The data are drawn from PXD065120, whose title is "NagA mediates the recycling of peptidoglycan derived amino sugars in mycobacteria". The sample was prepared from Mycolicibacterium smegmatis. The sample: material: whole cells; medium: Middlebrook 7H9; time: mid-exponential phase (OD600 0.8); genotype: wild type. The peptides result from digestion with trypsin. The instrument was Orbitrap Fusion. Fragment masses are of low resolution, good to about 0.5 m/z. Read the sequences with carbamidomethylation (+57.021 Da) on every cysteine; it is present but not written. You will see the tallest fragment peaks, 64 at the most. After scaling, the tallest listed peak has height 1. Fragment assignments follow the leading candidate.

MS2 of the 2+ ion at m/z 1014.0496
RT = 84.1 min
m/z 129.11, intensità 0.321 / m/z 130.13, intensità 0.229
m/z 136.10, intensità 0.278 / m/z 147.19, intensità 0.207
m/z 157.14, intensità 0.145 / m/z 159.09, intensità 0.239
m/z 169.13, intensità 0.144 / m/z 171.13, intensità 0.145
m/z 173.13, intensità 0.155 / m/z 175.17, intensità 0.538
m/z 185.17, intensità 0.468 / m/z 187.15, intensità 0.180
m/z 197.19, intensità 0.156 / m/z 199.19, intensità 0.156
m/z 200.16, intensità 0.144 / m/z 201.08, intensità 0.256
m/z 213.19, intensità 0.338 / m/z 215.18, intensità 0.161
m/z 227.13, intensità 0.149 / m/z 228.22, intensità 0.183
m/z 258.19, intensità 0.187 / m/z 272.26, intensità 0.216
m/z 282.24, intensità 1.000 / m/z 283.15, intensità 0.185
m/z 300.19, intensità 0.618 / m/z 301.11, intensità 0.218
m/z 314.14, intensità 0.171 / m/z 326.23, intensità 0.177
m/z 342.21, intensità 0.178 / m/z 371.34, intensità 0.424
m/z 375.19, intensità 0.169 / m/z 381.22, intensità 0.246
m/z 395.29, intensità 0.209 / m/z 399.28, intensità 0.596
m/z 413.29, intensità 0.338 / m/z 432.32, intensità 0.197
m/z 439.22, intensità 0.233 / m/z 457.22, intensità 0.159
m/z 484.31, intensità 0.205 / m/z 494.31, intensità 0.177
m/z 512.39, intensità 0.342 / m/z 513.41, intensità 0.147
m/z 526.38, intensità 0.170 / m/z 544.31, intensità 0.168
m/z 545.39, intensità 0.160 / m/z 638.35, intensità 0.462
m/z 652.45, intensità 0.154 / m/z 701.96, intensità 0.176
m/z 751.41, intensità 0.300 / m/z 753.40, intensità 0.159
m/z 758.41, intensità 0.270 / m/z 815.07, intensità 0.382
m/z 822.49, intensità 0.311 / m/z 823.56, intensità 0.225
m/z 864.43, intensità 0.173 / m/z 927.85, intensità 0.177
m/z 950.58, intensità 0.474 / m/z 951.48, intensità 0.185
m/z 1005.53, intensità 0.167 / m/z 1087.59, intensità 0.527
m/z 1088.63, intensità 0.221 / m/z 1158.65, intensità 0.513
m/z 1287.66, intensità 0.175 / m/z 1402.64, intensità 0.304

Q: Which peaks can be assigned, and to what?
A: 136.10: immonium Y, 157.14: y1-H2O, 159.09: a2, 169.13: b2-H2O, 175.17: y1, 187.15: b2, 272.26: a3, 282.24: b3-H2O, 300.19: b3, 371.34: a4, 381.22: b4-H2O, 399.28: b4, 439.22: y3, 484.31: a5, 494.31: b5-H2O, 512.39: b5, 513.41: b5 13C, 544.31: y9++, 638.35: y5, 701.96: y12++, 751.41: y6, 758.41: y13++, 815.07: y14++, 822.49: y7, 864.43: y15++, 950.58: y8, 951.48: y8 13C, 1087.59: y9, 1088.63: y9 13C, 1158.65: y10, 1287.66: y11, 1402.64: y12

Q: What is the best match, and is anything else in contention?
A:
* VSLVIIDEAHQAIAQTYR 99%

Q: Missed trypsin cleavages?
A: There are none.

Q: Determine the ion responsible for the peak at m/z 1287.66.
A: The ion y11 gives the peak at m/z 1287.66; it corresponds to the last 11 residues (EAHQAIAQTYR), charge 1+.